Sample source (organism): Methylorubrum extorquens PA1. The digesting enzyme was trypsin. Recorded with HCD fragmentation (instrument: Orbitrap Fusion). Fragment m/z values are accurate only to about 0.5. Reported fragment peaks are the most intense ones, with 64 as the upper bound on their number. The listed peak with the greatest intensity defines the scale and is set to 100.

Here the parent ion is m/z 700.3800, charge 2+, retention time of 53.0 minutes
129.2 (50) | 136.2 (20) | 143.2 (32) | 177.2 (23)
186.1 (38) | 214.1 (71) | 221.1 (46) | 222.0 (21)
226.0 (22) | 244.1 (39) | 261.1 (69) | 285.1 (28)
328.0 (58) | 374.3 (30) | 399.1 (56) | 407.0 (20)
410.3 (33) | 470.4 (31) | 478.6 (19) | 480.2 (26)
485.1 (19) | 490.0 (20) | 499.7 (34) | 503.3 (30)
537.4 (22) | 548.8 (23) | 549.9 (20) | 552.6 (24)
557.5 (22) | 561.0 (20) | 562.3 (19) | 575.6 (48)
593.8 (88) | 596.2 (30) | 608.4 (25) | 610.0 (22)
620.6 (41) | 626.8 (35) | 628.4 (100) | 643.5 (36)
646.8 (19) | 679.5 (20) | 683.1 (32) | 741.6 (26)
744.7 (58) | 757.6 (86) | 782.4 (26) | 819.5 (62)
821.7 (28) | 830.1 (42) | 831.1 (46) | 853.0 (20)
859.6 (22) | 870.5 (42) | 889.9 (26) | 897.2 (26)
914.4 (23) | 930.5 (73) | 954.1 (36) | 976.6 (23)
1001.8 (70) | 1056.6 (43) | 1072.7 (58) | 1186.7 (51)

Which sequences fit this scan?
  (carb)-AVNAAADKLEINK - strong

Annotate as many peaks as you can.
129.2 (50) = ? | 136.2 (20) = ? | 143.2 (32) = ? | 177.2 (23) = ?
186.1 (38) = a2 | 214.1 (71) = b2 | 221.1 (46) = ? | 222.0 (21) = ?
226.0 (22) = ? | 244.1 (39) = ? | 261.1 (69) = y2 | 285.1 (28) = ?
328.0 (58) = b3 | 374.3 (30) = y3 | 399.1 (56) = b4 | 407.0 (20) = ?
410.3 (33) = ? | 470.4 (31) = b5 | 478.6 (19) = ? | 480.2 (26) = ?
485.1 (19) = ? | 490.0 (20) = ? | 499.7 (34) = ? | 503.3 (30) = y4
537.4 (22) = ? | 548.8 (23) = ? | 549.9 (20) = ? | 552.6 (24) = ?
557.5 (22) = ? | 561.0 (20) = ? | 562.3 (19) = ? | 575.6 (48) = ?
593.8 (88) = y11^2 | 596.2 (30) = ? | 608.4 (25) = ? | 610.0 (22) = ?
620.6 (41) = ? | 626.8 (35) = ? | 628.4 (100) = ? | 643.5 (36) = y12^2
646.8 (19) = ? | 679.5 (20) = ? | 683.1 (32) = ? | 741.6 (26) = ?
744.7 (58) = y6 | 757.6 (86) = ? | 782.4 (26) = ? | 819.5 (62) = ?
821.7 (28) = ? | 830.1 (42) = ? | 831.1 (46) = ? | 853.0 (20) = ?
859.6 (22) = y7 | 870.5 (42) = ? | 889.9 (26) = ? | 897.2 (26) = ?
914.4 (23) = ? | 930.5 (73) = y8 | 954.1 (36) = ? | 976.6 (23) = ?
1001.8 (70) = y9 | 1056.6 (43) = ? | 1072.7 (58) = y10 | 1186.7 (51) = y11